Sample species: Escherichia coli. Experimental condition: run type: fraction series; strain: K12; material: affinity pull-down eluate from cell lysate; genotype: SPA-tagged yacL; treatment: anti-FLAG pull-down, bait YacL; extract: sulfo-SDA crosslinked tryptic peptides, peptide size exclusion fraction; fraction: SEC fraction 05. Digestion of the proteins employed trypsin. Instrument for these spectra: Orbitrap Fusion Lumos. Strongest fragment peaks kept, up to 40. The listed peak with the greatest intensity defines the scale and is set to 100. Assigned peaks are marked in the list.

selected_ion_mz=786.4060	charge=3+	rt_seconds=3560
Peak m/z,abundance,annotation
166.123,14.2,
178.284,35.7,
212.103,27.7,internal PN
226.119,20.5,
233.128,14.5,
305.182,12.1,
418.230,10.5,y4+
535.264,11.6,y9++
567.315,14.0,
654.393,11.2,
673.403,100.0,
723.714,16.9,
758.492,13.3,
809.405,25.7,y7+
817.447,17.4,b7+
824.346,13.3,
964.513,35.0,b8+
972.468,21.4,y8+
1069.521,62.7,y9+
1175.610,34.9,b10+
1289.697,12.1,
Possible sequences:
1) KFELGLEFPNLPYYIDGDVK	90%
Mods: none | Chemical formula: C113H165N23O32 | Monoisotopic mass: 2356.1991 Da | Intensity explained: 47% | Backbone bonds with an ion: 7 of 19 | Protein: Glutathione S-transferase class-mu 26 kDa isozyme (P08515) | Taxon: Schistosoma japonicum | Observed mass: 2356.196 Da | Order not fixed by the main ion series: K1-E7, P9-N10, Y14-D16, G17-K20